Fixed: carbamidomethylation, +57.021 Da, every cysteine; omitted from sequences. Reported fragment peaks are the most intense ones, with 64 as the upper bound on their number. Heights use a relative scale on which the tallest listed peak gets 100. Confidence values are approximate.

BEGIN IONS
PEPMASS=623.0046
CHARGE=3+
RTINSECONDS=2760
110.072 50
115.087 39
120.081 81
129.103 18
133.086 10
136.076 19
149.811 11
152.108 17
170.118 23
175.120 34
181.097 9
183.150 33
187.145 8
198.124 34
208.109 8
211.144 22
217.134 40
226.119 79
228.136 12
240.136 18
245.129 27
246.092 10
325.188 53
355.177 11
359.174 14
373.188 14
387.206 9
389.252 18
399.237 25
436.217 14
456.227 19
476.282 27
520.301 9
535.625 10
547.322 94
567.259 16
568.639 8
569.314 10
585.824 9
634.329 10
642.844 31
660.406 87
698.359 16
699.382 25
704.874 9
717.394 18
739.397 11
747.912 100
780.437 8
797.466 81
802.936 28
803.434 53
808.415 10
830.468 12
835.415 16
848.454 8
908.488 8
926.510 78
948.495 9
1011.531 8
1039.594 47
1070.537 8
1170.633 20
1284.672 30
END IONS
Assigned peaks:
| m/z | ion |
|---|---|
| 175.120 | y(1) |
| 389.252 | y(2) |
| 476.282 | y(3) |
| 547.322 | y(4) |
| 660.406 | y(5) |
| 797.466 | y(6) |
| 399.237 | y(6)++ |
| 926.510 | y(7) |
| 1039.594 | y(8) |
| 520.301 | y(8)++ |
| 1170.633 | y(9) |
| 585.824 | y(9)++ |
| 1284.672 | y(10) |
| 642.844 | y(10)++ |
| 699.382 | y(11)++ |
| 747.912 | y(12)++ |
| 245.129 | b(2) |
| 373.188 | b(3) |
| 1070.537 | b(9) |
| 780.437 | y(6)-NH3 |
| 634.329 | y(10)-NH3++ |
| 739.397 | y(12)-NH3++ |
| 802.936 | y(13)-H2O++ |
| 803.434 | y(13)-NH3++ |
| 355.177 | b(3)-H2O |
| 217.134 | a(2) |
| 183.150 | internal-PL-CO |
| 198.124 | internal-PQ-CO |
| 211.144 | internal-PL |
| 226.119 | internal-PQ |
| 228.136 | internal-LN |
| 246.092 | internal-NM |
| 325.188 | internal-PLN |
| 359.174 | internal-LNM |
| 456.227 | internal-PLNM |
| 569.314 | internal-PLNML |
| 698.359 | internal-PLNMLE |
| 110.072 | immonium H |
| 120.081 | immonium F |
Assignment: FPQPLNMLEHLASK(+86.04)R
Conf.: 90%
Modified residues: hydroxyisobutyrylation on K14; Chemical formula: C84H135N23O23S; Calculated mass: 1865.9822 Da; Matched intensity: 80%; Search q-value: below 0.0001; Protein: Neutral alpha-glucosidase AB (Ganab, Q8BHN3); Location: 446-460; Protein's organism: Mus musculus; Residues whose order the peaks leave open: F1-P2

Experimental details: This sample is of Mus musculus origin. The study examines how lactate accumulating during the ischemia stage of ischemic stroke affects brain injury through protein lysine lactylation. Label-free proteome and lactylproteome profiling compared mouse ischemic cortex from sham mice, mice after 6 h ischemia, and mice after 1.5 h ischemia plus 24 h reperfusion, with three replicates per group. Digestion protease: trypsin. Precursors were fragmented using HCD; instrument: Q Exactive Plus.